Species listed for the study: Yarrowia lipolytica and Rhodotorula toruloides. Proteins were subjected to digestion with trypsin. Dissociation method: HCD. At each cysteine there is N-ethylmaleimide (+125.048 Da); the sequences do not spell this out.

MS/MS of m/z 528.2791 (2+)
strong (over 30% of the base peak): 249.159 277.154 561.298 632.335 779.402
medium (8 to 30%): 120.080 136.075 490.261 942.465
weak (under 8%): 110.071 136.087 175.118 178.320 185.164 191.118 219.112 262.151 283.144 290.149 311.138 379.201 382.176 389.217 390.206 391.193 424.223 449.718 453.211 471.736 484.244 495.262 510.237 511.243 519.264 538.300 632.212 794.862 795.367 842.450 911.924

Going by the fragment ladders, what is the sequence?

Precursor at m/z 528.2791 and 2+, hence neutral mass 1054.544 Da.

The y series goes from the C-terminus, and its starting value is water plus a proton (19.018):
y1 175.118: +156.100 = R
y2 262.151: +87.033 = S
y3 391.193: +129.042 = E
y4 490.261: +99.068 = V
y5 561.298: +71.037 = A
y6 632.335: +71.037 = A
y7 779.402: +147.067 = F
y8 942.465: +163.063 = Y
From the final y ion to the whole peptide (MH+): 113.09 = L/I

b ladder from the N-terminus, baseline proton = 1.007:
b2 277.154: +276.147 = a gap that fits L/I + Y (order open)
b3 424.223: +147.069 = F
b4 495.262: +71.039 = A

Sequence matched: LYFAAVESR (theoretical mass 1054.545 Da). Caveat: nothing in these steps tells L from I.

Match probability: 99%
Assigned peaks: 779.40 y7 | 249.16 a2 | 632.34 y6 | 561.30 y5 | 277.15 b2 | 136.08 imm Y | 942.47 y8 | 490.26 y4 | 120.08 imm F | 424.22 b3 | 262.15 y2 | 391.19 y3 | 219.11 int FA | 390.21 y7++ | 191.12 int FA-CO | 283.14 int YF-CO | 382.18 int YFA | 175.12 y1 | 290.15 int FAA | 495.26 b4 | 311.14 int YF | 453.21 int YFAA | 471.74 y8++ | 389.22 int FAAV